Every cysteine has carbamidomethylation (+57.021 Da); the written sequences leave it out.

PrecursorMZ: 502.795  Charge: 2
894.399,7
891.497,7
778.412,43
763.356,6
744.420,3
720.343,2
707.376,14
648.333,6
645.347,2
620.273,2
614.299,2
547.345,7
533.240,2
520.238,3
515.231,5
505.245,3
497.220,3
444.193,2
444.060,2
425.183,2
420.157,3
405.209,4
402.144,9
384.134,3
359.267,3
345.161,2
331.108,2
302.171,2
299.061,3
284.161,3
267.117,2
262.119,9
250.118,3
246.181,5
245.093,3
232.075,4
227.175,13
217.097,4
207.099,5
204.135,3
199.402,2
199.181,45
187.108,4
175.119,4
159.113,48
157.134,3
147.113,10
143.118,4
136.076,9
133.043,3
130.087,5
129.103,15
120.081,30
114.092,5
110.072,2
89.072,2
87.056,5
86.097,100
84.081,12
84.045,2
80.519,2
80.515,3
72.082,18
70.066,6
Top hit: LLACSTIVK
Confidence in the match: confident, 99%
Runners-up: none in contention
Monoisotopic mass: 1003.5736 Da
Explained intensity: 57%
Backbone bonds with an ion: 7 of 8
Protein: calcium/calmodulin-dependent protein kinase (A0A3Q0KCB8)
Position in protein: 354-362
Taxon: Schistosoma mansoni
Precursor neutral mass: 1003.575 Da
Order not fixed by the main ion series: S5-T6
Peak annotations:
894.399,7 = unassigned
891.497,7 = y8
778.412,43 = y7
763.356,6 = unassigned
744.420,3 = unassigned
720.343,2 = unassigned
707.376,14 = y6
648.333,6 = unassigned
645.347,2 = unassigned
620.273,2 = unassigned
614.299,2 = unassigned
547.345,7 = y5
533.240,2 = unassigned
520.238,3 = unassigned
515.231,5 = unassigned
505.245,3 = unassigned
497.220,3 = unassigned
444.193,2 = unassigned
444.060,2 = unassigned
425.183,2 = unassigned
420.157,3 = int(ACST)
405.209,4 = unassigned
402.144,9 = unassigned
384.134,3 = unassigned
359.267,3 = y3
345.161,2 = int(LAC)
331.108,2 = unassigned
302.171,2 = int(STI)
299.061,3 = unassigned
284.161,3 = int(STI-H2O)
267.117,2 = unassigned
262.119,9 = unassigned
250.118,3 = unassigned
246.181,5 = y2
245.093,3 = unassigned
232.075,4 = int(AC)
227.175,13 = b2
217.097,4 = unassigned
207.099,5 = unassigned
204.135,3 = unassigned
199.402,2 = unassigned
199.181,45 = a2
187.108,4 = unassigned
175.119,4 = unassigned
159.113,48 = unassigned
157.134,3 = unassigned
147.113,10 = y1
143.118,4 = unassigned
136.076,9 = unassigned
133.043,3 = Imm-C(cam)
130.087,5 = y1-NH3
129.103,15 = y1-H2O
120.081,30 = unassigned
114.092,5 = unassigned
110.072,2 = unassigned
89.072,2 = unassigned
87.056,5 = unassigned
86.097,100 = Imm-L/I
84.081,12 = Imm-K-NH3
84.045,2 = unassigned
80.519,2 = unassigned
80.515,3 = unassigned
72.082,18 = Imm-V
70.066,6 = unassigned
Apparently also in the isolation window: SVFNYMDKDNSGK, charge 3, m/z 502.23; its peaks: b2 187.108, y2 204.135, y4 405.209, y5 520.238, y6 648.333, y7 763.356, y8 894.399

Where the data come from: Source organism: Schistosoma mansoni. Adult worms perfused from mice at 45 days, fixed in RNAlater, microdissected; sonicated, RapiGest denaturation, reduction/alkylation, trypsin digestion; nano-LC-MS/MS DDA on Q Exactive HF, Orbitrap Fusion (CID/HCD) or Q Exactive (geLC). Sample conditions: material: esophageal fragment; time: adult, 45 days after mouse infection. The sample was digested using trypsin.